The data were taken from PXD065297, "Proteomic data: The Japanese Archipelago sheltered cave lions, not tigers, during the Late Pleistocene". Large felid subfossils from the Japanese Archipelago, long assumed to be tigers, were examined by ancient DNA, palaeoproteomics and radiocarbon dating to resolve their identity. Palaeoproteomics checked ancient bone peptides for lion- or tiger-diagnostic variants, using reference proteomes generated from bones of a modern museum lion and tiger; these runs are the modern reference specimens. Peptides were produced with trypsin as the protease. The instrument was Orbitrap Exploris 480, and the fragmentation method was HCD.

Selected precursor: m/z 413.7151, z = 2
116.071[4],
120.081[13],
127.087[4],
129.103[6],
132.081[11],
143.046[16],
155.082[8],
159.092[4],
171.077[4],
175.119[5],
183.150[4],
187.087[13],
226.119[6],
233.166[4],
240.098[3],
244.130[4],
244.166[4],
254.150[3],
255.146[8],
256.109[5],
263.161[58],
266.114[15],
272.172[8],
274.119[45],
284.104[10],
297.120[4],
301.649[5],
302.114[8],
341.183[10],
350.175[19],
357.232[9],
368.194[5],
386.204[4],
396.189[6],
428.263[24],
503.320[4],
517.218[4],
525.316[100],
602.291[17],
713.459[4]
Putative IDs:
1) DWPGVPR, 0.90
PTMs: none
Chemical formula: C38H55N11O10
Backbone bonds with an ion: 4 of 6
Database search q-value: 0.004
Peak identities: y1 at 175.12, y2 at 272.17, y4 at 428.26, y5 at 525.32, y5 2+ at 263.16, b2 at 302.11, y2-NH3 at 255.15, b2-H2O at 284.10, a2 at 274.12, int PG-CO at 127.09, int PG at 155.08, int PGV at 254.15, imm. W at 159.09